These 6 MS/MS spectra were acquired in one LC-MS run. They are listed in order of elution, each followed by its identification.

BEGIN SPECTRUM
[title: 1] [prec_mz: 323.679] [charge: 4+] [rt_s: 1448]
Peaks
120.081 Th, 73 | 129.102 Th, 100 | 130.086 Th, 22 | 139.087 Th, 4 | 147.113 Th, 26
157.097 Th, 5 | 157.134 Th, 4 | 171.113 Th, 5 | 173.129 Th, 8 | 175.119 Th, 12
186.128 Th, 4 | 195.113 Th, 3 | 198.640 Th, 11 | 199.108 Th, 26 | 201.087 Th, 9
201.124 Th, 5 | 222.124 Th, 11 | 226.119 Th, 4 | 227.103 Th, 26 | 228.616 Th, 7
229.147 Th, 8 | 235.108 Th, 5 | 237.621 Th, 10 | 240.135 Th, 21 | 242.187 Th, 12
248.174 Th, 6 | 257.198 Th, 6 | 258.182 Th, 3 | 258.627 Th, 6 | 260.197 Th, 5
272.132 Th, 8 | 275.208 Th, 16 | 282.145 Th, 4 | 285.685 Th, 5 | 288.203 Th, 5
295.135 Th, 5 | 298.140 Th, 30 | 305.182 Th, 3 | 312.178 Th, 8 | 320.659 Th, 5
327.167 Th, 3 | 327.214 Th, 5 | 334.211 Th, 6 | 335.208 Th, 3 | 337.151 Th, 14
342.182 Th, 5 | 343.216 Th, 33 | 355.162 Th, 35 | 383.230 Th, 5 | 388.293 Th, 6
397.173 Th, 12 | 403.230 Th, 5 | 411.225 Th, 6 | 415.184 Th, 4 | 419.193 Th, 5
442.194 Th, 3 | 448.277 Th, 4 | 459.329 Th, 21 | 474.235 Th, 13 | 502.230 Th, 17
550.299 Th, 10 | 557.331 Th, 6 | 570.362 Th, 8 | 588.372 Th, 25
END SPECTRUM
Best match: EKDFSPEALKK
How sure: 99%
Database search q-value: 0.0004 | Taxon: Cricetulus griseus
Marked peaks:
147.113: y1
275.208: y2
388.293: y3
459.329: y4
588.372: y5
343.216: y6^2
229.147: y6^3
129.102: y1-H2O
130.086: y1-NH3
257.198: y2-H2O
258.182: y2-NH3
570.362: y5-H2O
285.685: y5-H2O^2
334.211: y6-H2O^2
240.135: b2-H2O
355.162: b3-H2O
502.230: b4-H2O
295.135: b5-H2O^2
199.108: internal-PE-CO
201.087: internal-EA
227.103: internal-PE
235.108: internal-FS
242.187: internal-LK
298.140: internal-PEA
411.225: internal-PEAL
120.081: imm F

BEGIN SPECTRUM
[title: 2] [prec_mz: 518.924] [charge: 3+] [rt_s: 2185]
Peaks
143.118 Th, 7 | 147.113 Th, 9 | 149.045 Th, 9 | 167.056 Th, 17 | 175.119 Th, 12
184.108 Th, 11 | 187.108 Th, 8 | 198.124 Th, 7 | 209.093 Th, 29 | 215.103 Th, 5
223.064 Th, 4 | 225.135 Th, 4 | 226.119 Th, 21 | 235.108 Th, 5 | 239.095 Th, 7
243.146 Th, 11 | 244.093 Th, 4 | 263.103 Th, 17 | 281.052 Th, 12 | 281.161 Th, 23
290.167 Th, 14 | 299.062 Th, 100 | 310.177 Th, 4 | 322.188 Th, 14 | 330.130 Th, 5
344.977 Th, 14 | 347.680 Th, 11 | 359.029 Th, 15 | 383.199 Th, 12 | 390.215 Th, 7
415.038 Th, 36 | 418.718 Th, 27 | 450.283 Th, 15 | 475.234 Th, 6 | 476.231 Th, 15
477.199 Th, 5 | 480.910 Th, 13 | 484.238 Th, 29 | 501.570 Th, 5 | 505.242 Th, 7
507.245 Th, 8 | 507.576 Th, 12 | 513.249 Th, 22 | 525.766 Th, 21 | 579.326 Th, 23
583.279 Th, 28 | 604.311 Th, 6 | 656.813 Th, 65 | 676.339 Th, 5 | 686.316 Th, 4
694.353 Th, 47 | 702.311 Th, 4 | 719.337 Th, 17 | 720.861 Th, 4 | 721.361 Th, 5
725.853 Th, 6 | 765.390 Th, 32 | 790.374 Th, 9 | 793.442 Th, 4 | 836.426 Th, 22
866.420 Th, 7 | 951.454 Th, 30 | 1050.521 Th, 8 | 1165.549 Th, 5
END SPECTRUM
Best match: NKFDVDAADEKFR
How sure: 99%
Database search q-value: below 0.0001
Marked peaks:
175.119: y1
322.188: y2
450.283: y3
579.326: y4
290.167: y4^2
694.353: y5
347.680: y5^2
765.390: y6
383.199: y6^2
836.426: y7
418.718: y7^2
951.454: y8
476.231: y8^2
1050.521: y9
525.766: y9^2
1165.549: y10
583.279: y10^2
656.813: y11^2
720.861: y12^2
480.910: y12^3
243.146: b2
390.215: b3
505.242: b4
604.311: b5
719.337: b6
790.374: b7
281.161: y4-H2O^2
676.339: y5-H2O
225.135: b2-H2O
226.119: b2-NH3
702.311: b6-NH3
513.249: parent-NH3^3
187.108: internal-DV-CO
215.103: internal-DV
235.108: internal-FD-CO
263.103: internal-FD
330.130: internal-DVD
477.199: internal-FDVD
721.361: y12^2+i

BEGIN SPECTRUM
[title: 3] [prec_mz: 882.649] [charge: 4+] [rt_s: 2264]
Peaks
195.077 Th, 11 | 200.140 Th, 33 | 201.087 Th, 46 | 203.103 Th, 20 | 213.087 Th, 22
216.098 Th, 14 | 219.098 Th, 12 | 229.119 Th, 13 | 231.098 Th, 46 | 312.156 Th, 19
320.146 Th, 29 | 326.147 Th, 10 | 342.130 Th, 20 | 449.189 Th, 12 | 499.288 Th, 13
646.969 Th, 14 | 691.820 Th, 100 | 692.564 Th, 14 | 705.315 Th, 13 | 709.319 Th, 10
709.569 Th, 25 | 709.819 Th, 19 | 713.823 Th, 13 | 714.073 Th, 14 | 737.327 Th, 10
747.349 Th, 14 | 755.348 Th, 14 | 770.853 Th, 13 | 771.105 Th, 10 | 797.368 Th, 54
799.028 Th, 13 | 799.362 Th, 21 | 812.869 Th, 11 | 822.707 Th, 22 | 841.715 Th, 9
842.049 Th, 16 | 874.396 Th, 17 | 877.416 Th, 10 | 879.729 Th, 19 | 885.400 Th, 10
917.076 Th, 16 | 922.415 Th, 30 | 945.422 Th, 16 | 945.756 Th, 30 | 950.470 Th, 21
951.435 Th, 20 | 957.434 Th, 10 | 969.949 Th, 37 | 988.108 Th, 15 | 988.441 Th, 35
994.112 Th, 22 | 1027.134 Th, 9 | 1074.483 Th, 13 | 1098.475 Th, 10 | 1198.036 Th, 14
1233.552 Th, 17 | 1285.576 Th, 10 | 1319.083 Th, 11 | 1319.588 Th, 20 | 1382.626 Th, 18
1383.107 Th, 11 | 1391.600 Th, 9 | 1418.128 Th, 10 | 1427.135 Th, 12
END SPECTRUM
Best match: AKAEVAAGDHPTDTEMKGEPNNMAGNQSQVETEA
How sure: 99%
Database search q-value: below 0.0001
Marked peaks:
219.098: y2
320.146: y3
449.189: y4
200.140: b2
499.288: b5
950.470: b10
747.349: b15^2
812.869: b16^2
969.949: b19^2
646.969: b19^3
755.348: b22^3
1198.036: b23^2
799.028: b23^3
1233.552: b24^2
822.707: b24^3
841.715: b25^3
1319.083: b26^2
879.729: b26^3
1383.107: b27^2
922.415: b27^3
994.112: b29^3
1027.134: b30^3
201.087: y2-H2O
1418.128: b28-NH3^2
203.103: internal-TE-CO
213.087: internal-TE-H2O
216.098: internal-QS
229.119: internal-EV
231.098: internal-TE
326.147: internal-PNN
799.362: b23^3+i
842.049: b25^3+i
1319.588: b26^2+i
Probable second peptide in the scan: ATPNPPNPSGQC[+57.0215]PIC[+57.0215]R/2 at m/z 883.41, with y5 705.315, y9 1074.483, y11 1285.576, y12 1382.626

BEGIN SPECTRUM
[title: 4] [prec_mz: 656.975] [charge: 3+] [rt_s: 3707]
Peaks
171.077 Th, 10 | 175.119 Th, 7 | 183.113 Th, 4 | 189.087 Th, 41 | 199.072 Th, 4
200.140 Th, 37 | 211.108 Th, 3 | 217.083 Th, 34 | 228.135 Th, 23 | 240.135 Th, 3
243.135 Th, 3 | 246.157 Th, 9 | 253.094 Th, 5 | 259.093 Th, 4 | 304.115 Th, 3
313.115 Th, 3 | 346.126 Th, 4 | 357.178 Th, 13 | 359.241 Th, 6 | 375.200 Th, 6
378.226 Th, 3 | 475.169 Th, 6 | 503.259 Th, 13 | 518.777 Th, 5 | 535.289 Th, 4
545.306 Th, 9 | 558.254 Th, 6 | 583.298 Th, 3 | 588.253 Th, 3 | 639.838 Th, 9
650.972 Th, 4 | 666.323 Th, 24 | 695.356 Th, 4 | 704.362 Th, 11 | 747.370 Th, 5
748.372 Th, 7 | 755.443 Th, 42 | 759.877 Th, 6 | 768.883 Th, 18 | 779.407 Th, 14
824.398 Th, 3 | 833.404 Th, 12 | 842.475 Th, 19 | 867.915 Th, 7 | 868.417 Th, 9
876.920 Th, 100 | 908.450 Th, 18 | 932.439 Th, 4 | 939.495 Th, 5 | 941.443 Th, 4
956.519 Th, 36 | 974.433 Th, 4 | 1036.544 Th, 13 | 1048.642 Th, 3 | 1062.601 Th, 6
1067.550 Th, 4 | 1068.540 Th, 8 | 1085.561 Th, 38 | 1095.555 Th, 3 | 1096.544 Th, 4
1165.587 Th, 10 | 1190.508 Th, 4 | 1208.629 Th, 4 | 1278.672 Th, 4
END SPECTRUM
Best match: SESEEELEKELYQEAR
How sure: 99%
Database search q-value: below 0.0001
Marked peaks:
175.119: y1
246.157: y2
375.200: y3
503.259: y4
666.323: y5
779.407: y6
908.450: y7
1036.544: y8
518.777: y8^2
1165.587: y9
583.298: y9^2
1278.672: y10
639.838: y10^2
704.362: y11^2
768.883: y12^2
833.404: y13^2
876.920: y14^2
941.443: y15^2
217.083: b2
304.115: b3
1190.508: b10
695.356: y11-H2O^2
759.877: y12-H2O^2
824.398: y13-H2O^2
867.915: y14-H2O^2
932.439: y15-H2O^2
199.072: b2-H2O
189.087: a2
650.972: parent-H2O^3
243.135: internal-EL
259.093: internal-EE
346.126: internal-ESE
475.169: internal-ESEE
868.417: y14-H2O^2+i
Probable second peptide in the scan: NLENSPLGEALR/2 at m/z 656.85, with b2 228.135, b3 357.178, y3 359.241, y5 545.306, b5 558.254, y7 755.443, y8 842.475, y9 956.519, y10 1085.561

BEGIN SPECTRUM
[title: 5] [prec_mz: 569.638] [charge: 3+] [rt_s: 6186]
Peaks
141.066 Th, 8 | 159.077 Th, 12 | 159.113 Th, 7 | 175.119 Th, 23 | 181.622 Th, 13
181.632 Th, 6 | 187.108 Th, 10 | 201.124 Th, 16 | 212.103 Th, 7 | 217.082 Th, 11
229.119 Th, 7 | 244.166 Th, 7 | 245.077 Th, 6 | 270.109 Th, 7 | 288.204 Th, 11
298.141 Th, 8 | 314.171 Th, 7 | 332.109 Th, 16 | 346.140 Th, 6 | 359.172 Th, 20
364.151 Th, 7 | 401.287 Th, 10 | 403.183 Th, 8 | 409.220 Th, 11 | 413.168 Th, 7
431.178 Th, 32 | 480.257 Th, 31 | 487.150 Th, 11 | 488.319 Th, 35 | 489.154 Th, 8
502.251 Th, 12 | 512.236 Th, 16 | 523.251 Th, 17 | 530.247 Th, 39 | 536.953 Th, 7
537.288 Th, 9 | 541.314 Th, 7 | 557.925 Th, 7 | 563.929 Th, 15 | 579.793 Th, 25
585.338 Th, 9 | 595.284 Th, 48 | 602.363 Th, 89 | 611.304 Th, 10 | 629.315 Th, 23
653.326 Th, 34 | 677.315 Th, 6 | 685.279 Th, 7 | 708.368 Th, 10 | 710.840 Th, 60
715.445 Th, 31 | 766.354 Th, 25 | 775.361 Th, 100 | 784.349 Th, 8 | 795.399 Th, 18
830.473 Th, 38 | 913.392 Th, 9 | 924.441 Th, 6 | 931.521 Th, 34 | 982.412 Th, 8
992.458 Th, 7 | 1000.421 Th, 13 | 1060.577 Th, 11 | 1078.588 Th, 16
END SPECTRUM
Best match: VSEDVVFTDINSILR
How sure: 99%
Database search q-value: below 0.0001 | Taxon: Cricetulus griseus
Marked peaks:
175.119: y1
288.204: y2
401.287: y3
488.319: y4
602.363: y5
715.445: y6
830.473: y7
931.521: y8
1078.588: y9
187.108: b2
431.178: b4
530.247: b5
629.315: b6
992.458: b9
585.338: y5-NH3
1060.577: y9-H2O
298.141: b3-H2O
413.168: b4-H2O
512.236: b5-H2O
611.304: b6-H2O
159.113: a2
403.183: a4
502.251: a5
201.124: internal-SI
217.082: internal-SE
229.119: internal-DI
245.077: internal-ED
314.171: internal-DVV
332.109: internal-SED
346.140: internal-FTD-H2O
364.151: internal-FTD

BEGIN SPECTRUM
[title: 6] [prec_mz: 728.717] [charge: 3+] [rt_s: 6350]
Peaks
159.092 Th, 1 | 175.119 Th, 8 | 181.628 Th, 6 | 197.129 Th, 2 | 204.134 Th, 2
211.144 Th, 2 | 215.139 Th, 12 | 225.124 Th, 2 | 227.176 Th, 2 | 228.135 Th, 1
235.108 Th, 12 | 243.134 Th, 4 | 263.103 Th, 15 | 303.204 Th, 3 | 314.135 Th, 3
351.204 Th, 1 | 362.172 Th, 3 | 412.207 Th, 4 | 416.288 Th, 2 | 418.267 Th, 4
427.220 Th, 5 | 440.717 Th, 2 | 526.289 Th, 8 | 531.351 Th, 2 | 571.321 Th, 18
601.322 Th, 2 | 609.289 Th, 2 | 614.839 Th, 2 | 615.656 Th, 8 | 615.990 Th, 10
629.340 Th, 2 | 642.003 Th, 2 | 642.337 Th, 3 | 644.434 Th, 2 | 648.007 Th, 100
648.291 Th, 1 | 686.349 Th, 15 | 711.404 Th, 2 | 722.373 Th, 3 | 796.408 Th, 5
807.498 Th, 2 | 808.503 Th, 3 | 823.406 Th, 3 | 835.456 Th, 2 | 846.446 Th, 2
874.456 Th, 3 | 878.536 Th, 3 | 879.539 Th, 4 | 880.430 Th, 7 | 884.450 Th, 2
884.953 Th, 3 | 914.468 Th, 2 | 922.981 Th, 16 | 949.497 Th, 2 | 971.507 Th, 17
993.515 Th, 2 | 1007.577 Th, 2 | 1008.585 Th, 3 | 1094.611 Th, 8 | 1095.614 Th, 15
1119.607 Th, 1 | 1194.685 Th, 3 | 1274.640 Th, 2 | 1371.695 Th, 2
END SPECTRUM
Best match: ELPPGVEELLNLGHDPLADR
How sure: 99%
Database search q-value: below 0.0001
Marked peaks:
175.119: y1
571.321: y5
686.349: y6
823.406: y7
412.207: y7^2
880.430: y8
440.717: y8^2
993.515: y9
796.408: y14^2
874.456: y16^2
922.981: y17^2
615.656: y17^3
971.507: y18^2
648.007: y18^3
243.134: b2
722.373: b7
914.468: y17-NH3^2
225.124: b2-H2O
215.139: a2
351.204: internal-PPGV
609.289: internal-PPGVEE
615.990: y17^3+i
Probable second peptide in the scan: DFVSEAYLITLGK/2 at m/z 728.39, with y2 204.134, b2 263.103, b3 362.172, y4 418.267, y5 531.351, y6 644.434, y7 807.498, y8 878.536, y9 1007.577, y10 1094.611

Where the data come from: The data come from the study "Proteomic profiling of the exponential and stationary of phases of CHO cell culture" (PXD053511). The sample was taken from Cricetulus griseus. Sample conditions: strain: CHO-K1GS (non-antibody producing); material: cell pellet; medium: CD FortiCHO with 4 mM L-glutamine; treatment: cycloheximide before harvest; dose: 100 µg/ml for 5 min; time: 96 h (exponential phase). Cleavage enzyme: trypsin. Instrument used: Orbitrap Eclipse. Fragmentation used: HCD.